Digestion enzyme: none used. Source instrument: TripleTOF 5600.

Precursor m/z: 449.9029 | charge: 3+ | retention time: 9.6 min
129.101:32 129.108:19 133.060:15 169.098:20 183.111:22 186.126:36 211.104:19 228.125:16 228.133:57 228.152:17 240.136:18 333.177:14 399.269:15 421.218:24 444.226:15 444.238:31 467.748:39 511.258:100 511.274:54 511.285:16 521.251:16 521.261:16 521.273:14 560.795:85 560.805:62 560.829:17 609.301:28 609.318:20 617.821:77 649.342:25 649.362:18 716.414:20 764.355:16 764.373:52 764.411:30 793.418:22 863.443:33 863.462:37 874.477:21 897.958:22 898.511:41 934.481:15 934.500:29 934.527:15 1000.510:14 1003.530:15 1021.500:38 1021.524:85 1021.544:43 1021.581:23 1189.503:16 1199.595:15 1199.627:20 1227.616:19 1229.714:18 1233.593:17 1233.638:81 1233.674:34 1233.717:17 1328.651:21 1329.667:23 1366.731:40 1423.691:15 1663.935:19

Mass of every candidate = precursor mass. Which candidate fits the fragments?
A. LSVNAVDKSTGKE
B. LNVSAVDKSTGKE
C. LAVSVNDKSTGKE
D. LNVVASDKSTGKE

The answer is B. Matches among the b and y ions: 8 for A, 12 for B, 5 for C and 9 for D.

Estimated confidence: 99%
Assignments:
211.104: b2-NH3
228.133: b2
333.177: y3
444.238: precursor-NH3+++
467.748: y9++
511.258: y10++
521.261: y5
560.795: y11++
609.301: y12-NH3++
617.821: y12++
649.342: y6
764.373: y7
863.443: y8
934.481: y9
1003.530: y10-H2O
1021.524: y10